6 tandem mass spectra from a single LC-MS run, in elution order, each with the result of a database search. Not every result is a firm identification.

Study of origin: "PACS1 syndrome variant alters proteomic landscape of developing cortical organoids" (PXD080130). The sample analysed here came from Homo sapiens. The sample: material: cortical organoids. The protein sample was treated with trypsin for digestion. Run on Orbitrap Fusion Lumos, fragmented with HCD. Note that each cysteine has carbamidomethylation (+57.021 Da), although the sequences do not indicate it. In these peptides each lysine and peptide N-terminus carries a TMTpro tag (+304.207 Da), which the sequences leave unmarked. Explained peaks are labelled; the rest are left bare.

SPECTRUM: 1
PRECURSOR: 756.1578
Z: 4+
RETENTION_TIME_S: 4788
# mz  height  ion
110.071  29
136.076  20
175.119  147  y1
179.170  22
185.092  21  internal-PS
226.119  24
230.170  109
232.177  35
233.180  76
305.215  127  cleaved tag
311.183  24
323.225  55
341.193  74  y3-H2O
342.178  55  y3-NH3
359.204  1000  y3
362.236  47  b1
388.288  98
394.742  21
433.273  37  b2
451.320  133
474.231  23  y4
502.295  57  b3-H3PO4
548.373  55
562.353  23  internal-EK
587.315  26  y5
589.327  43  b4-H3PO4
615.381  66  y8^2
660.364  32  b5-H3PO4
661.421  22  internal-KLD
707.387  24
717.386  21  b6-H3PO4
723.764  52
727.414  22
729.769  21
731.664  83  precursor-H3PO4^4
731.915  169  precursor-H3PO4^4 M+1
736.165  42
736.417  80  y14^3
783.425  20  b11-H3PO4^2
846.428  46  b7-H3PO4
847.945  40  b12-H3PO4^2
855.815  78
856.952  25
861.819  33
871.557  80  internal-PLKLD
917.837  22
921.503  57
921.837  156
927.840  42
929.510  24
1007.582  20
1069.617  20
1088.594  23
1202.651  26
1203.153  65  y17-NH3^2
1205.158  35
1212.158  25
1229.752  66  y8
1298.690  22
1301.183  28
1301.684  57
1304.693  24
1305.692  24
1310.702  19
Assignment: GAS[Phospho]SAGEASEKEPLKLDPSR
Match probability: 85%
Other candidates: GASS[Phospho]AGEASEKEPLKLDPSR (15%)
Source protein: Splicing regulator ARVCF (ARVCF, O00192)
Species: Homo sapiens
Neutral mass: 3020.602 Da

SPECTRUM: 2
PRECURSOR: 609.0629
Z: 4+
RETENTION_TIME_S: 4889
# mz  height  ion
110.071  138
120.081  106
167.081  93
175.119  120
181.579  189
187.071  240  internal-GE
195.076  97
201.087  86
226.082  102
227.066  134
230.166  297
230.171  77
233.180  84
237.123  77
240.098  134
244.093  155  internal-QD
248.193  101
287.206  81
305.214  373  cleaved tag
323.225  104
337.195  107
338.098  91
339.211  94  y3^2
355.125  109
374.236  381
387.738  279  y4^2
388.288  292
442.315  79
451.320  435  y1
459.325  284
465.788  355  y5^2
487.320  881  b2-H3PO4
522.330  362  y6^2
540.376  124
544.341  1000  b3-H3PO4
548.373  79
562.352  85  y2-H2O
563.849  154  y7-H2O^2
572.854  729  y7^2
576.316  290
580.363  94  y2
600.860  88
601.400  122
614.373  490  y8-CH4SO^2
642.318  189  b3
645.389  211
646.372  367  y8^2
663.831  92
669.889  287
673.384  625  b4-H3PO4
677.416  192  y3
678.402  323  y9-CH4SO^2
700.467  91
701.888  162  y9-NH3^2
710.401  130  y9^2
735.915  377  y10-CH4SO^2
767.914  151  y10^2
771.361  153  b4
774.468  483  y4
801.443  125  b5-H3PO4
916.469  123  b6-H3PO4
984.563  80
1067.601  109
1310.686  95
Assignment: S[Phospho]LGEQDQM[Oxidation]TLRPPEK
Match probability: 99%
Other candidates: none found
Source protein: Nestin (NES, P48681)
Species: Homo sapiens
Neutral mass: 2432.222 Da

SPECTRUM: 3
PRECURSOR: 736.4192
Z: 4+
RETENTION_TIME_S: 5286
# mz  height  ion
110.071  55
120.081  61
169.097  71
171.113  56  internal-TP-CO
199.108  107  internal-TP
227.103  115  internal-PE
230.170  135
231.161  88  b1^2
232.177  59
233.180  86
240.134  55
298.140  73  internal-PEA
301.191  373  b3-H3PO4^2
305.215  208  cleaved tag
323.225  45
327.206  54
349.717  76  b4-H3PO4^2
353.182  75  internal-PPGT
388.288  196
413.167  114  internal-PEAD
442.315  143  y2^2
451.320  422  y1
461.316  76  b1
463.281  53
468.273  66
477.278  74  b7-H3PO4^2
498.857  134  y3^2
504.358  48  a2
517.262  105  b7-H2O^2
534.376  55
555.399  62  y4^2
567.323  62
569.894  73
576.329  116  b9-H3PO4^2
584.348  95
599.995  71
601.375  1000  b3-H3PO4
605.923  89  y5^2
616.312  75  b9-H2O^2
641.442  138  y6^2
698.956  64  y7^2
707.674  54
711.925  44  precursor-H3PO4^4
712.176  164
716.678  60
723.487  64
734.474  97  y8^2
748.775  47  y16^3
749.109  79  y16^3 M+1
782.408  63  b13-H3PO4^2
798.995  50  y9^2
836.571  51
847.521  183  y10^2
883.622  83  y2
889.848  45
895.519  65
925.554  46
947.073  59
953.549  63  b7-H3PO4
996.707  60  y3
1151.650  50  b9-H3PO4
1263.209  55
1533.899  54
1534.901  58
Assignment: RAS[Phospho]PPGTPTPEADATLLKK
Match probability: 99%
Other candidates: none found
Source protein: GTP-binding protein REM 2 (REM2, Q8IYK8)
Species: Homo sapiens
Neutral mass: 2941.648 Da

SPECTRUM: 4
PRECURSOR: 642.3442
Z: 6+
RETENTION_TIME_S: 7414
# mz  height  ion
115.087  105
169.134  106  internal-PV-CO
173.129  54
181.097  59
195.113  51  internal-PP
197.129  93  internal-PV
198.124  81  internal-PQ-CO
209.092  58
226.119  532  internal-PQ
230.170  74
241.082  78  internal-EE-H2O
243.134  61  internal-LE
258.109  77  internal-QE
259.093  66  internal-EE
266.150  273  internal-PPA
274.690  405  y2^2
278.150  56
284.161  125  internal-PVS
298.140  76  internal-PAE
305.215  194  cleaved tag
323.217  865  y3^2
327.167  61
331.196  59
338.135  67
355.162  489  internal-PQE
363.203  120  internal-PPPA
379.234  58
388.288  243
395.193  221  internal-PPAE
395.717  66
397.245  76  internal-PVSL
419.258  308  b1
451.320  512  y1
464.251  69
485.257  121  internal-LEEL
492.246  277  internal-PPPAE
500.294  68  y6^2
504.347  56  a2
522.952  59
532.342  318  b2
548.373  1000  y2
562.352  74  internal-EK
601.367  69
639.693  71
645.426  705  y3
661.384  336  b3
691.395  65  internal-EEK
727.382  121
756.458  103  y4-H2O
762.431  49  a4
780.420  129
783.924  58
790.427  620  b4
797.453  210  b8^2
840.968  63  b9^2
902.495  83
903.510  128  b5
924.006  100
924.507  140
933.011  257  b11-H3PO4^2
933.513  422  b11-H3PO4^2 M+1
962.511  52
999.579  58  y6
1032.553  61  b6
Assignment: NLEELEEKSTT[Phospho]PPPAEPVSLPQEPPK
Match probability: 75%
Other candidates: NLEELEEKST[Phospho]TPPPAEPVSLPQEPPK (15%); NLEELEEKS[Phospho]TTPPPAEPVSLPQEPPK (5%)
Source protein: Ras GTPase-activating protein-binding protein 2 (G3BP2, Q9UN86)
Species: Homo sapiens
Neutral mass: 3848.022 Da

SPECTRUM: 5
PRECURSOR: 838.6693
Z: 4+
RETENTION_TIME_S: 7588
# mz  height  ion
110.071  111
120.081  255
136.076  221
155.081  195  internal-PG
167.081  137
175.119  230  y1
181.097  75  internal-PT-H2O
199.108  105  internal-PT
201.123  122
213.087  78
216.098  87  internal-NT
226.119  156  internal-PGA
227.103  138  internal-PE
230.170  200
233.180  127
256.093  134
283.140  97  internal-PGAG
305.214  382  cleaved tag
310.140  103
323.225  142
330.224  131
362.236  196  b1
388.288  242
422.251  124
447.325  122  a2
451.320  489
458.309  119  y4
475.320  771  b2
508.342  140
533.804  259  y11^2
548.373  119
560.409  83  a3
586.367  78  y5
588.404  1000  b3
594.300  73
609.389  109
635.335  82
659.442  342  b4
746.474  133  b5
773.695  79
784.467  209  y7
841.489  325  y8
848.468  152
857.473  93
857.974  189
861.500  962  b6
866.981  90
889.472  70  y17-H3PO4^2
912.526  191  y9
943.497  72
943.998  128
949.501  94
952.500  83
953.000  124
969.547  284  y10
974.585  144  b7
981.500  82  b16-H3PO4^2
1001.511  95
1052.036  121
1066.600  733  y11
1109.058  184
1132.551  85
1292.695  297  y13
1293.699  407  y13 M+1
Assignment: GLLASDLNTDGDM[Oxidation]RVT[Phospho]PEPGAGPTQGLLR
Match probability: 90%
Other candidates: GLLASDLNT[Phospho]DGDM[Oxidation]RVTPEPGAGPTQGLLR (10%)
Source protein: Transcriptional repressor p66-alpha (GATAD2A, Q86YP4)
Species: Homo sapiens
Neutral mass: 3350.648 Da

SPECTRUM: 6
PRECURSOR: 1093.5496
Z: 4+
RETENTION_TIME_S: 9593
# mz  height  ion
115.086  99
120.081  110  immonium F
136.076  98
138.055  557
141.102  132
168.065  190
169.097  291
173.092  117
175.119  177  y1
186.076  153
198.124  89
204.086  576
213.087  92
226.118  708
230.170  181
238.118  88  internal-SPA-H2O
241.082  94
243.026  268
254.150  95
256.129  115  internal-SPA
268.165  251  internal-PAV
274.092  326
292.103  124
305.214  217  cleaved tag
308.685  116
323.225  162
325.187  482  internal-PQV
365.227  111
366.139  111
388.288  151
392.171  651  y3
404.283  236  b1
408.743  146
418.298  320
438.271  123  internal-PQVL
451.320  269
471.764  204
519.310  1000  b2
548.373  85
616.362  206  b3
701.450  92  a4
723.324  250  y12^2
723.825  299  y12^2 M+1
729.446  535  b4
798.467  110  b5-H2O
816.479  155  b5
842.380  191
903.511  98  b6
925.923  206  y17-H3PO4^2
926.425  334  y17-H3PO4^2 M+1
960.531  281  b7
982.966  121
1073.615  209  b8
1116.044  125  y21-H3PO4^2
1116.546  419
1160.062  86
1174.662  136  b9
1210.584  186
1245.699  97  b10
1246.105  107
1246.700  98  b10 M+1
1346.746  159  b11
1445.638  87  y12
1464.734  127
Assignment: VDPISSGLTATPQVLATSPAVLPAPAS[Phospho]PPRPFSCPDCGR
Match probability: 90%
Other candidates: none found
Source protein: Zinc finger protein 358 (ZNF358, Q9NW07)
Species: Homo sapiens
Neutral mass: 4370.169 Da